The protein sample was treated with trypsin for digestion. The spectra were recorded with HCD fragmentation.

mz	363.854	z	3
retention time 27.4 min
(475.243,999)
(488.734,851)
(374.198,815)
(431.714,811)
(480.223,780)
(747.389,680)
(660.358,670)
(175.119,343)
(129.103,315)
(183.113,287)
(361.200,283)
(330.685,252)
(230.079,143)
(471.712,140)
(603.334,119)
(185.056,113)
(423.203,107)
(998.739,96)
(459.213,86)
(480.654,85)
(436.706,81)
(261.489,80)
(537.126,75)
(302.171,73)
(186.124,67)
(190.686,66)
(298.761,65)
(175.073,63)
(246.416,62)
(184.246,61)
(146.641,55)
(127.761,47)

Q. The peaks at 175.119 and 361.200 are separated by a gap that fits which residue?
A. The gap equals 186.081 and corresponds to tryptophan (W), which has a residue mass of 186.079.

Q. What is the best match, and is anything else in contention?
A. LNDSGKNWR
Confidence: confident

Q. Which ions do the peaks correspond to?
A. 175.119 y(1); 361.200 y(2); 475.243 y(3); 603.334 y(4); 302.171 y(4)^2; 660.358 y(5); 330.685 y(5)^2; 747.389 y(6); 374.198 y(6)^2; 431.714 y(7)^2; 488.734 y(8)^2; 423.203 y(7)-NH3^2; 480.223 y(8)-NH3^2; 186.124 GK internal; 230.079 ND internal

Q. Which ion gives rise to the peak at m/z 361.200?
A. The annotation at m/z 361.200 is y(2), which stands for the last 2 residues (WR), charge 1+.

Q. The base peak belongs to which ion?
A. The ion y(3) gives the peak at m/z 475.243; it corresponds to the last 3 residues (NWR), charge 1+.

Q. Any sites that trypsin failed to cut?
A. Missed after K6; count 1.

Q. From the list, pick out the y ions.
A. y1, y2, y3, y4, y5, y6, y7 and y8.